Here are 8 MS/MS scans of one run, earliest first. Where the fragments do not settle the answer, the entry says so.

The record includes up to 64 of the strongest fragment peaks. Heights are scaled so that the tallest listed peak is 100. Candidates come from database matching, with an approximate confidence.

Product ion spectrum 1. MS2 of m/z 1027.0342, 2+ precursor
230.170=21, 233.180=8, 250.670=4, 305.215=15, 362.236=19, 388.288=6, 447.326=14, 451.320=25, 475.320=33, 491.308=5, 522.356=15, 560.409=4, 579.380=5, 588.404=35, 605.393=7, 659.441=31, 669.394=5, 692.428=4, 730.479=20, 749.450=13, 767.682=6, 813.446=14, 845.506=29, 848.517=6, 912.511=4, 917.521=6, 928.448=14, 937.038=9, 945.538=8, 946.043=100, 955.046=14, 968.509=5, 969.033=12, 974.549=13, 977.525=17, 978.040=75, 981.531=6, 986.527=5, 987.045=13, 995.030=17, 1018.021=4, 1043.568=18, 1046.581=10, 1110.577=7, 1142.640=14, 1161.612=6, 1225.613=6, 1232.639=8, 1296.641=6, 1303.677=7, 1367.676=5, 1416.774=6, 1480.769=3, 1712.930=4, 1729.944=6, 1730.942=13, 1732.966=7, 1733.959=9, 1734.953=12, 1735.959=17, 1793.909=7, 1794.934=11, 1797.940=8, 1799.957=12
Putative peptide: [TMTpro]-GILAADES[Phospho]VGSM[Oxidation]AK[TMTpro]
Match probability: 99%
Close rivals: -
Mods: a TMTpro tag on the N-terminus, phosphorylation on S8, oxidation on M12 and a TMTpro tag on K14; Chemical formula: C72[13C]14H148N17[15N]4O31PS; Taxon: Mus musculus
What each peak is:
230.170=21 "unknown", 233.180=8 "unknown", 250.670=4 "unknown", 305.215=15 "whole tag", 362.236=19 "b1", 388.288=6 "unknown", 447.326=14 "a2", 451.320=25 "y1", 475.320=33 "b2", 491.308=5 "unknown", 522.356=15 "y2", 560.409=4 "a3", 579.380=5 "unknown", 588.404=35 "b3", 605.393=7 "y3-CH4SO", 659.441=31 "b4", 669.394=5 "y3", 692.428=4 "y4-CH4SO", 730.479=20 "b5", 749.450=13 "y5-CH4SO", 767.682=6 "unknown", 813.446=14 "y5", 845.506=29 "b6", 848.517=6 "y6-CH4SO", 912.511=4 "y6", 917.521=6 "unknown", 928.448=14 "unknown", 937.038=9 "unknown", 945.538=8 "unknown", 946.043=100 "unknown", 955.046=14 "unknown", 968.509=5 "unknown", 969.033=12 "unknown", 974.549=13 "b7", 977.525=17 "unknown", 978.040=75 "prec-H3PO4^2", 981.531=6 "y7-H3PO4", 986.527=5 "unknown", 987.045=13 "unknown", 995.030=17 "prec-CH4SO^2", 1018.021=4 "prec-H2O^2", 1043.568=18 "b8-H3PO4", 1046.581=10 "unknown", 1110.577=7 "y8-H3PO4", 1142.640=14 "b9-H3PO4", 1161.612=6 "unknown", 1225.613=6 "y9-H3PO4", 1232.639=8 "unknown", 1296.641=6 "y10-H3PO4", 1303.677=7 "unknown", 1367.676=5 "y11-H3PO4", 1416.774=6 "unknown", 1480.769=3 "y12-H3PO4", 1712.930=4 "unknown", 1729.944=6 "unknown", 1730.942=13 "unknown", 1732.966=7 "unknown", 1733.959=9 "unknown", 1734.953=12 "unknown", 1735.959=17 "unknown", 1793.909=7 "unknown", 1794.934=11 "unknown", 1797.940=8 "unknown", 1799.957=12 "unknown"

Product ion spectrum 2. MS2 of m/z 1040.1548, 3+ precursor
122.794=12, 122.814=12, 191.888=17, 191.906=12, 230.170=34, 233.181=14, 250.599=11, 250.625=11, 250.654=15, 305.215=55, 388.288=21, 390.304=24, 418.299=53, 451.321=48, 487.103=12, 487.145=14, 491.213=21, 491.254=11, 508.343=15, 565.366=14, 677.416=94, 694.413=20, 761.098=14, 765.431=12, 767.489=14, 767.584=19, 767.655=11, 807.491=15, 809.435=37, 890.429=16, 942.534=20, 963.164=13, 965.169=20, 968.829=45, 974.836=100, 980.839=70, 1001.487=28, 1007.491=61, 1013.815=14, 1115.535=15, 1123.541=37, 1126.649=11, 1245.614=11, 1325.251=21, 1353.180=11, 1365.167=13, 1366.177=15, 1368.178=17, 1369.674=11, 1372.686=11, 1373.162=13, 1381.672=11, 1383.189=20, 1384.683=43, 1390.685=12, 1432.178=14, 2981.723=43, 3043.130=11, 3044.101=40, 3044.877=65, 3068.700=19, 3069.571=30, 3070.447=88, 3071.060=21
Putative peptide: [TMTpro]-LFEDS[Phospho]GGNSGGSGGGGRPTLSS[Phospho]PEK[TMTpro]
Match probability: 55%
Close rivals: [TMTpro]-LFEDS[Phospho]GGNSGGSGGGGRPTLS[Phospho]SPEK[TMTpro] - 10%; [TMTpro]-LFEDSGGNSGGSGGGGRPTLS[Phospho]S[Phospho]PEK[TMTpro] - 5%; [TMTpro]-LFEDSGGNS[Phospho]GGSGGGGRPTLSS[Phospho]PEK[TMTpro] - 5%
What each peak is under the best match:
122.794=12 "unknown", 122.814=12 "unknown", 191.888=17 "unknown", 191.906=12 "unknown", 230.170=34 "unknown", 233.181=14 "unknown", 250.599=11 "unknown", 250.625=11 "unknown", 250.654=15 "unknown", 305.215=55 "whole tag", 388.288=21 "unknown", 390.304=24 "a1", 418.299=53 "b1", 451.321=48 "y1", 487.103=12 "unknown", 487.145=14 "unknown", 491.213=21 "unknown", 491.254=11 "unknown", 508.343=15 "unknown", 565.366=14 "b2", 677.416=94 "y3", 694.413=20 "b3", 761.098=14 "unknown", 765.431=12 "unknown", 767.489=14 "unknown", 767.584=19 "unknown", 767.655=11 "unknown", 807.491=15 "unknown", 809.435=37 "b4", 890.429=16 "unknown", 942.534=20 "unknown", 963.164=13 "unknown", 965.169=20 "unknown", 968.829=45 "unknown", 974.836=100 "unknown", 980.839=70 "unknown", 1001.487=28 "unknown", 1007.491=61 "prec-H3PO4^3", 1013.815=14 "unknown", 1115.535=15 "unknown", 1123.541=37 "unknown", 1126.649=11 "unknown", 1245.614=11 "unknown", 1325.251=21 "unknown", 1353.180=11 "unknown", 1365.167=13 "unknown", 1366.177=15 "unknown", 1368.178=17 "unknown", 1369.674=11 "unknown", 1372.686=11 "unknown", 1373.162=13 "unknown", 1381.672=11 "unknown", 1383.189=20 "unknown", 1384.683=43 "unknown", 1390.685=12 "unknown", 1432.178=14 "unknown", 2981.723=43 "unknown", 3043.130=11 "unknown", 3044.101=40 "unknown", 3044.877=65 "unknown", 3068.700=19 "unknown", 3069.571=30 "unknown", 3070.447=88 "unknown", 3071.060=21 "unknown"

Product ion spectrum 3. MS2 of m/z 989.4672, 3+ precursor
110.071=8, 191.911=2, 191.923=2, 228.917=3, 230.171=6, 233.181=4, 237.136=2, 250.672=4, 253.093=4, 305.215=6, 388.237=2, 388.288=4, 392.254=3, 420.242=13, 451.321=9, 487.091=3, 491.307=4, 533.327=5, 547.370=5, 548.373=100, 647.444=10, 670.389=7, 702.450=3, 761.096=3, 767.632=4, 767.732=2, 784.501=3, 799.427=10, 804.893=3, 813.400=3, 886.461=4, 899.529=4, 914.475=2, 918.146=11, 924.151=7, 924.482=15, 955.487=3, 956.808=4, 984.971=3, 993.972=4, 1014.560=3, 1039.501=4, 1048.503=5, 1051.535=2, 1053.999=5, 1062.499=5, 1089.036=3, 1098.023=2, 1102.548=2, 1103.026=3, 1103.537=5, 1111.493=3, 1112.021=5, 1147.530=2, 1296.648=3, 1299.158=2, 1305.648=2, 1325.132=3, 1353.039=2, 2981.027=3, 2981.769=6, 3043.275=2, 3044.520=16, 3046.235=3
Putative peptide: [TMTpro]-DLHESSFS[Phospho]LSGS[Phospho]QIDDHVPK[TMTpro]
Match probability: 20%
Close rivals: [TMTpro]-DLHESSFS[Phospho]LS[Phospho]GSQIDDHVPK[TMTpro] - 20%; [TMTpro]-DLHESSFSLS[Phospho]GS[Phospho]QIDDHVPK[TMTpro] - 15%; [TMTpro]-DLHESS[Phospho]FS[Phospho]LSGSQIDDHVPK[TMTpro] - 15%
What each peak is under the best match:
110.071=8 "immonium H", 191.911=2 "unknown", 191.923=2 "unknown", 228.917=3 "unknown", 230.171=6 "unknown", 233.181=4 "unknown", 237.136=2 "internal-HV", 250.672=4 "unknown", 253.093=4 "internal-DH", 305.215=6 "whole tag", 388.237=2 "unknown", 388.288=4 "unknown", 392.254=3 "unknown", 420.242=13 "b1", 451.321=9 "y1", 487.091=3 "unknown", 491.307=4 "unknown", 533.327=5 "b2", 547.370=5 "unknown", 548.373=100 "y2", 647.444=10 "y3", 670.389=7 "b3", 702.450=3 "unknown", 761.096=3 "unknown", 767.632=4 "unknown", 767.732=2 "unknown", 784.501=3 "y4", 799.427=10 "b4", 804.893=3 "unknown", 813.400=3 "unknown", 886.461=4 "b5", 899.529=4 "y5", 914.475=2 "unknown", 918.146=11 "unknown", 924.151=7 "unknown", 924.482=15 "unknown", 955.487=3 "b6-H2O", 956.808=4 "prec-H3PO4^3", 984.971=3 "unknown", 993.972=4 "unknown", 1014.560=3 "y6", 1039.501=4 "unknown", 1048.503=5 "unknown", 1051.535=2 "unknown", 1053.999=5 "unknown", 1062.499=5 "unknown", 1089.036=3 "unknown", 1098.023=2 "unknown", 1102.548=2 "b7-H2O", 1103.026=3 "unknown", 1103.537=5 "unknown", 1111.493=3 "b17-H3PO4^2", 1112.021=5 "unknown", 1147.530=2 "unknown", 1296.648=3 "unknown", 1299.158=2 "unknown", 1305.648=2 "unknown", 1325.132=3 "unknown", 1353.039=2 "unknown", 2981.027=3 "unknown", 2981.769=6 "unknown", 3043.275=2 "unknown", 3044.520=16 "unknown", 3046.235=3 "unknown"

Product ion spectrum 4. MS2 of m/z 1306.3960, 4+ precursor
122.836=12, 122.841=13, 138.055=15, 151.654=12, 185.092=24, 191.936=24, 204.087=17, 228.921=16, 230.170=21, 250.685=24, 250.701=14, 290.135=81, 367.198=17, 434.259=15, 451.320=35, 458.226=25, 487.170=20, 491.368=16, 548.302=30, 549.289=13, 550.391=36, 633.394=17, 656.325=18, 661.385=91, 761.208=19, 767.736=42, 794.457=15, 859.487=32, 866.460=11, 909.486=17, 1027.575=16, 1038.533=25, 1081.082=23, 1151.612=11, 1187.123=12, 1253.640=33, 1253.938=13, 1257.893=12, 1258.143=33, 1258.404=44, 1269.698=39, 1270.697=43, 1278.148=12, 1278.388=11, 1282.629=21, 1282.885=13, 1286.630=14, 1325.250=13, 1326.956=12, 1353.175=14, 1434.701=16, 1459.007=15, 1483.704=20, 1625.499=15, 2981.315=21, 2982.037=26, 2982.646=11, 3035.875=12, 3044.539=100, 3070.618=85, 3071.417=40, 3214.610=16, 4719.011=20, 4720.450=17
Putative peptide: none found

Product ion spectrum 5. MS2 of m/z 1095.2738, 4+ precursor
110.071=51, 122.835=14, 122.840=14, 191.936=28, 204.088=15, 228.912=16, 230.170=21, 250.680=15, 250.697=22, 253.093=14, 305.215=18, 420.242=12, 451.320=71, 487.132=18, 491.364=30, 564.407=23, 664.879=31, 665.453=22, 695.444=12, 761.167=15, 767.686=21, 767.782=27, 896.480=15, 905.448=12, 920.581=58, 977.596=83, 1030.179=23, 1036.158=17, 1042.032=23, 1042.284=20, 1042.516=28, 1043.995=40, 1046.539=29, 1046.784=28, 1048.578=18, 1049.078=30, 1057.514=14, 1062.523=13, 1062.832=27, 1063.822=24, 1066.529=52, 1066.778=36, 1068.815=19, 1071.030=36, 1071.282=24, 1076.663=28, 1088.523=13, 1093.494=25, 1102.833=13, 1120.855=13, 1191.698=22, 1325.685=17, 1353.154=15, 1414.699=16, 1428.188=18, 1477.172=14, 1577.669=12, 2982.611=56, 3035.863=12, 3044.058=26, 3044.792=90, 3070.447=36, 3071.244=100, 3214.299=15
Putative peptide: [TMTpro]-RAEETGMSS[Phospho]EDDGLPRS[Phospho]PPEMSLLHDVGPGTTIK[TMTpro]
Match probability: 40%
Close rivals: [TMTpro]-RAEETGMS[Phospho]SEDDGLPRS[Phospho]PPEMSLLHDVGPGTTIK[TMTpro] - 35%; [TMTpro]-RAEET[Phospho]GMSSEDDGLPRS[Phospho]PPEMSLLHDVGPGTTIK[TMTpro] - 5%
Taxon: Mus musculus
What each peak is under the best match:
110.071=51 "immonium H", 122.835=14 "unknown", 122.840=14 "unknown", 191.936=28 "unknown", 204.088=15 "unknown", 228.912=16 "unknown", 230.170=21 "unknown", 250.680=15 "unknown", 250.697=22 "unknown", 253.093=14 "unknown", 305.215=18 "whole tag", 420.242=12 "unknown", 451.320=71 "y1", 487.132=18 "unknown", 491.364=30 "unknown", 564.407=23 "y2", 664.879=31 "y10^2", 665.453=22 "y3", 695.444=12 "unknown", 761.167=15 "unknown", 767.686=21 "unknown", 767.782=27 "unknown", 896.480=15 "unknown", 905.448=12 "unknown", 920.581=58 "y6", 977.596=83 "y7", 1030.179=23 "unknown", 1036.158=17 "unknown", 1042.032=23 "unknown", 1042.284=20 "unknown", 1042.516=28 "unknown", 1043.995=40 "unknown", 1046.539=29 "unknown", 1046.784=28 "unknown", 1048.578=18 "y17^2", 1049.078=30 "y17^2 iso1", 1057.514=14 "unknown", 1062.523=13 "b7-NH3", 1062.832=27 "unknown", 1063.822=24 "unknown", 1066.529=52 "unknown", 1066.778=36 "unknown", 1068.815=19 "unknown", 1071.030=36 "unknown", 1071.282=24 "unknown", 1076.663=28 "y8", 1088.523=13 "unknown", 1093.494=25 "unknown", 1102.833=13 "unknown", 1120.855=13 "unknown", 1191.698=22 "y9", 1325.685=17 "unknown", 1353.154=15 "unknown", 1414.699=16 "unknown", 1428.188=18 "unknown", 1477.172=14 "unknown", 1577.669=12 "b11", 2982.611=56 "unknown", 3035.863=12 "unknown", 3044.058=26 "unknown", 3044.792=90 "unknown", 3070.447=36 "unknown", 3071.244=100 "unknown", 3214.299=15 "unknown"

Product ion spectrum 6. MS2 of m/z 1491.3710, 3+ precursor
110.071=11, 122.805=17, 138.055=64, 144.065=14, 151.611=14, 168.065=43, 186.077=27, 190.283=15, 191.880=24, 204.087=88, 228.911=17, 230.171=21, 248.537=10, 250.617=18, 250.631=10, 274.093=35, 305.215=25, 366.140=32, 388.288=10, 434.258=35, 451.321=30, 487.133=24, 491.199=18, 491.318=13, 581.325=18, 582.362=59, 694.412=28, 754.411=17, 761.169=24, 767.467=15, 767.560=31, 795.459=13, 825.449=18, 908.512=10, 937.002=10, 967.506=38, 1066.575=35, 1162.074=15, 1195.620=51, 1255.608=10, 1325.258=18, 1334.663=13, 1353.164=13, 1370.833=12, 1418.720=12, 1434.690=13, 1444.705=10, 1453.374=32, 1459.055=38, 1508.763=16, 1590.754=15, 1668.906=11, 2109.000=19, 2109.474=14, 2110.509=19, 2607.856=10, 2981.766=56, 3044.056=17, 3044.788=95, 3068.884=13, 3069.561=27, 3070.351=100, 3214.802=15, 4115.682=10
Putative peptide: [TMTpro]-EFITGDVEPTDAESAWHS[Phospho]ENEEEDK[TMTpro]LAGDMK[TMTpro]
Match probability: 45%
Close rivals: [TMTpro]-EFITGDVEPTDAES[Phospho]AWHSENEEEDK[TMTpro]LAGDMK[TMTpro] - 40%
Taxon: Mus musculus
What each peak is under the best match:
110.071=11 "immonium H", 122.805=17 "unknown", 138.055=64 "unknown", 144.065=14 "unknown", 151.611=14 "unknown", 168.065=43 "unknown", 186.077=27 "unknown", 190.283=15 "unknown", 191.880=24 "unknown", 204.087=88 "unknown", 228.911=17 "unknown", 230.171=21 "unknown", 248.537=10 "unknown", 250.617=18 "unknown", 250.631=10 "unknown", 274.093=35 "unknown", 305.215=25 "whole tag", 366.140=32 "unknown", 388.288=10 "unknown", 434.258=35 "b1", 451.321=30 "y1", 487.133=24 "unknown", 491.199=18 "unknown", 491.318=13 "unknown", 581.325=18 "b2", 582.362=59 "y2", 694.412=28 "b3", 754.411=17 "y4", 761.169=24 "unknown", 767.467=15 "a4", 767.560=31 "unknown", 795.459=13 "b4", 825.449=18 "y5", 908.512=10 "unknown", 937.002=10 "y11^2", 967.506=38 "b6", 1066.575=35 "b7", 1162.074=15 "unknown", 1195.620=51 "b8", 1255.608=10 "unknown", 1325.258=18 "unknown", 1334.663=13 "unknown", 1353.164=13 "unknown", 1370.833=12 "y7", 1418.720=12 "unknown", 1434.690=13 "unknown", 1444.705=10 "unknown", 1453.374=32 "unknown", 1459.055=38 "unknown", 1508.763=16 "unknown", 1590.754=15 "unknown", 1668.906=11 "unknown", 2109.000=19 "unknown", 2109.474=14 "unknown", 2110.509=19 "unknown", 2607.856=10 "unknown", 2981.766=56 "unknown", 3044.056=17 "unknown", 3044.788=95 "unknown", 3068.884=13 "unknown", 3069.561=27 "unknown", 3070.351=100 "unknown", 3214.802=15 "unknown", 4115.682=10 "unknown"

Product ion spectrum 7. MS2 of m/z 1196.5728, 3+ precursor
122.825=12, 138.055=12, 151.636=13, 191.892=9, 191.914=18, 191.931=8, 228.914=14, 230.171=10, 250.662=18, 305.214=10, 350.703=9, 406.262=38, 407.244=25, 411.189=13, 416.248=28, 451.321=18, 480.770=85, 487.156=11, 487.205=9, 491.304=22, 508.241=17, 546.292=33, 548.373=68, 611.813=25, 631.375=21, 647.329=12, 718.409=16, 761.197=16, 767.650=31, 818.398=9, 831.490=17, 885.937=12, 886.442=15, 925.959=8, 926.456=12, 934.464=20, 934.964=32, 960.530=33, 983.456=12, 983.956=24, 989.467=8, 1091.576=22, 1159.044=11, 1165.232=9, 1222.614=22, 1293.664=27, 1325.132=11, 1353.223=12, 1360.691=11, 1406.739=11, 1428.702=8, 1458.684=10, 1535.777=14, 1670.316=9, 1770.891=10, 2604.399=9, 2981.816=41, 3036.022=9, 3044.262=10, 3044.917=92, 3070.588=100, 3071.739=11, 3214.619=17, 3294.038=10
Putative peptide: [TMTpro]-TPQSLEMMAIES[Phospho]PPPSEP[Oxidation]AAAEC[Carbamidomethyl]QSPK[TMTpro]
Match probability: 60%
Close rivals: [TMTpro]-TPQSLEMMAIES[Phospho]PP[Oxidation]PSEPAAAEC[Carbamidomethyl]QSPK[TMTpro] - 10%; [TMTpro]-TPQSLEMMAIES[Phospho]PPP[Oxidation]SEPAAAEC[Carbamidomethyl]QSPK[TMTpro] - 10%; [TMTpro]-TPQSLEMMAIES[Phospho]P[Oxidation]PPSEPAAAEC[Carbamidomethyl]QSPK[TMTpro] - 10%
Taxon: Mus musculus
What each peak is under the best match:
122.825=12 "unknown", 138.055=12 "unknown", 151.636=13 "unknown", 191.892=9 "unknown", 191.914=18 "unknown", 191.931=8 "unknown", 228.914=14 "unknown", 230.171=10 "unknown", 250.662=18 "unknown", 305.214=10 "whole tag", 350.703=9 "unknown", 406.262=38 "b1", 407.244=25 "unknown", 411.189=13 "internal-PPSE", 416.248=28 "unknown", 451.321=18 "y1", 480.770=85 "unknown", 487.156=11 "unknown", 487.205=9 "unknown", 491.304=22 "unknown", 508.241=17 "internal-PPPSE", 546.292=33 "unknown", 548.373=68 "y2", 611.813=25 "unknown", 631.375=21 "b3", 647.329=12 "unknown", 718.409=16 "b4", 761.197=16 "unknown", 767.650=31 "unknown", 818.398=9 "unknown", 831.490=17 "b5", 885.937=12 "y14-H2O^2", 886.442=15 "y14-H2O^2 iso1", 925.959=8 "unknown", 926.456=12 "unknown", 934.464=20 "y15-H2O^2", 934.964=32 "y15-NH3^2", 960.530=33 "b6", 983.456=12 "unknown", 983.956=24 "unknown", 989.467=8 "unknown", 1091.576=22 "b7", 1159.044=11 "unknown", 1165.232=9 "unknown", 1222.614=22 "b8", 1293.664=27 "b9", 1325.132=11 "unknown", 1353.223=12 "unknown", 1360.691=11 "y10-H2O", 1406.739=11 "b10", 1428.702=8 "unknown", 1458.684=10 "unknown", 1535.777=14 "b11", 1670.316=9 "unknown", 1770.891=10 "unknown", 2604.399=9 "unknown", 2981.816=41 "unknown", 3036.022=9 "unknown", 3044.262=10 "unknown", 3044.917=92 "unknown", 3070.588=100 "unknown", 3071.739=11 "unknown", 3214.619=17 "unknown", 3294.038=10 "unknown"

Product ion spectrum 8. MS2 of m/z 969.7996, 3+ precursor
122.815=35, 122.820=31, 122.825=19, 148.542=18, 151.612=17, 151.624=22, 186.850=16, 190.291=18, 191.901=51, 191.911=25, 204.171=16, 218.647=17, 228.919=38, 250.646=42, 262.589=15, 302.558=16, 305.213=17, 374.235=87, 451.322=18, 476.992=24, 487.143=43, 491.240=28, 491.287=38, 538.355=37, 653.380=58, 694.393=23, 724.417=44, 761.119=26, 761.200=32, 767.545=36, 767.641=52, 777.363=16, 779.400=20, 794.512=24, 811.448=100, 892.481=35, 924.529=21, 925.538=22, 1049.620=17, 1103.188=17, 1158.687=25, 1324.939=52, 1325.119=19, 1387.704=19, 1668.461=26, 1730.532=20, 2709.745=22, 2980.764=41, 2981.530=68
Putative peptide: [TMTpro]-S[Phospho]PPLLGSES[Phospho]PYEDFLSADSK[TMTpro]
Match probability: 60%
Close rivals: [TMTpro]-S[Phospho]PPLLGS[Phospho]ESPYEDFLSADSK[TMTpro] - 25%
Taxon: Mus musculus
What each peak is under the best match:
122.815=35 "unknown", 122.820=31 "unknown", 122.825=19 "unknown", 148.542=18 "unknown", 151.612=17 "unknown", 151.624=22 "unknown", 186.850=16 "unknown", 190.291=18 "unknown", 191.901=51 "unknown", 191.911=25 "unknown", 204.171=16 "unknown", 218.647=17 "unknown", 228.919=38 "unknown", 250.646=42 "unknown", 262.589=15 "unknown", 302.558=16 "unknown", 305.213=17 "whole tag", 374.235=87 "unknown", 451.322=18 "y1", 476.992=24 "unknown", 487.143=43 "unknown", 491.240=28 "unknown", 491.287=38 "unknown", 538.355=37 "y2", 653.380=58 "y3", 694.393=23 "unknown", 724.417=44 "y4", 761.119=26 "unknown", 761.200=32 "unknown", 767.545=36 "unknown", 767.641=52 "unknown", 777.363=16 "unknown", 779.400=20 "b4", 794.512=24 "b5-H3PO4", 811.448=100 "y5", 892.481=35 "b5", 924.529=21 "y6", 925.538=22 "y6 iso1", 1049.620=17 "unknown", 1103.188=17 "unknown", 1158.687=25 "unknown", 1324.939=52 "unknown", 1325.119=19 "unknown", 1387.704=19 "unknown", 1668.461=26 "unknown", 1730.532=20 "unknown", 2709.745=22 "unknown", 2980.764=41 "unknown", 2981.530=68 "unknown"

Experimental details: Source species: Mus musculus. Sample conditions: material: whole brain; time: postnatal day 21; extract: phosphopeptide immunoaffinity enrichment. The digestion used trypsin. How were the spectra acquired? On Orbitrap Fusion, using HCD.